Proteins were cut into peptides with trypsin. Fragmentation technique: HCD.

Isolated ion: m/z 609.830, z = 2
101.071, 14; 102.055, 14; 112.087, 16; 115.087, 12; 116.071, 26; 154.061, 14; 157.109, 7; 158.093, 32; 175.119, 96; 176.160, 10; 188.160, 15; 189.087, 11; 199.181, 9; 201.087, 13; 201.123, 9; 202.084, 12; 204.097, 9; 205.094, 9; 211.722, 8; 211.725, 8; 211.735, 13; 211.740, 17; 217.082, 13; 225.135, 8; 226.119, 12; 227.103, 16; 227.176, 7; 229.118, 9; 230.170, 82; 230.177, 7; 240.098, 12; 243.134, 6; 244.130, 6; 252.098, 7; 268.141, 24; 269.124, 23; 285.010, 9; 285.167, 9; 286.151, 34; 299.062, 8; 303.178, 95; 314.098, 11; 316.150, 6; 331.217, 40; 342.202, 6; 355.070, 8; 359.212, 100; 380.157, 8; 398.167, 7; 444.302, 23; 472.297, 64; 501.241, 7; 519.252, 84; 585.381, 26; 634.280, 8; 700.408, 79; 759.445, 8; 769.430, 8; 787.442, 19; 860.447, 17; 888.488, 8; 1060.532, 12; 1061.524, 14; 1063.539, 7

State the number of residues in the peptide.
Residues: 8.

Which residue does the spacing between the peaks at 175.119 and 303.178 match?
The difference is 128.059, which corresponds to glutamine (Q), residue mass 128.059.

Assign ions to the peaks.
y1 +R 175.119, y2 +Q 303.178, y4 +SE 519.252, y5 +D 634.280, y7 +IL 860.447, b1 +[+229.1629]-E 359.212, b2 +I 472.297, b3 +L 585.381, b4 +D 700.408, b5 +S 787.442, y1-H2O 157.109, y1-NH3 158.093, y2-H2O 285.167, y2-NH3 286.151, y4-H2O 501.241, b5-H2O 769.430, a1 331.217, a2 444.302, a5 759.445, internal SE-CO 189.087, internal IL-CO 199.181, internal LD-CO 201.123, internal SE 217.082, internal IL 227.176, internal LD 229.118, internal LDS 316.150, internal ILD 342.202, immonium Q 101.071, immonium E 102.055, immonium R-NH3 112.087, whole tag 230.170

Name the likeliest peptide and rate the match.
[+229.1629]-EILDSEQR
Assignment confidence: 0.99
Next best: none

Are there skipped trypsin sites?
Zero missed sites.

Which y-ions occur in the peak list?
y1, y2, y4, y5 and y7.

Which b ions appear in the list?
b1, b2, b3, b4 and b5.